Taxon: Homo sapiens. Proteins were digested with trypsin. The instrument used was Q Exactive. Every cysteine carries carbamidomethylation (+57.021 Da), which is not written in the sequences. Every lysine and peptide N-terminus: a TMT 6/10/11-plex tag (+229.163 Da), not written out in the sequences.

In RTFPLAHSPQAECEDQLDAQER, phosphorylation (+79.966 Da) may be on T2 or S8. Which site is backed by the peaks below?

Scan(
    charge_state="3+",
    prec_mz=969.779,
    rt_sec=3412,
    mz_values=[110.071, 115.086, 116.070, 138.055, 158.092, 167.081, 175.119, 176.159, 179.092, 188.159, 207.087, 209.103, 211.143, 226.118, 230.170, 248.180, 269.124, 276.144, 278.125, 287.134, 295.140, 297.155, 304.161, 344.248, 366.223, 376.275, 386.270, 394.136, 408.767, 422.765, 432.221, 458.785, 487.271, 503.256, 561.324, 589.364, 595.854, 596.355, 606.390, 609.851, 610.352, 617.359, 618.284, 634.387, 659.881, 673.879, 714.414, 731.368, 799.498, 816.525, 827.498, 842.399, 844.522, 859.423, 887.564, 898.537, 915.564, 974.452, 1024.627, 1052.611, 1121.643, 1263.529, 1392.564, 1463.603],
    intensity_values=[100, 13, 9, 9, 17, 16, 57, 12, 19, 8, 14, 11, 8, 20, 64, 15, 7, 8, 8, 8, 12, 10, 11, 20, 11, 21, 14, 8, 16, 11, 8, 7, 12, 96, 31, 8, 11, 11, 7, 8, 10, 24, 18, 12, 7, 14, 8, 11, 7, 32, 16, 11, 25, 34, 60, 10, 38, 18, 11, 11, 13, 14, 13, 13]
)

The assignment to S8 agrees with b_3 at 634.387, b_5 at 844.522 and b_6 at 915.564, while the assignment to T2 does not. The peptide is RTFPLAHS[Phospho]PQAECEDQLDAQER; the site is S8.

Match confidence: confident, 99%
Assigned peaks: 110.071 immonium H; 158.092 y_1-NH3; 175.119 y_1; 209.103 internal-AH; 211.143 internal-PL; 226.118 internal-PQ; 230.170 whole tag; 287.134 y_2-NH3; 297.155 internal-PQA; 304.161 y_2; 366.223 b_4(2+); 386.270 b_1; 422.765 b_5(2+); 432.221 y_3; 503.256 y_4; 561.324 b_8-H3PO4(2+); 606.390 a_3; 609.851 b_9-H3PO4(2+); 610.352 b_9-H3PO4(2+) 13C; 617.359 b_3-NH3; 618.284 y_5; 634.387 b_3; 673.879 b_10-H3PO4(2+); 714.414 b_4-NH3; 731.368 y_6; 816.525 a_5; 827.498 b_5-NH3; 842.399 y_7-NH3; 844.522 b_5; 859.423 y_7; 887.564 a_6; 898.537 b_6-NH3; 915.564 b_6; 974.452 y_8; 1024.627 a_7; 1052.611 b_7; 1121.643 b_8-H3PO4; 1263.529 y_10; 1392.564 y_11; 1463.603 y_12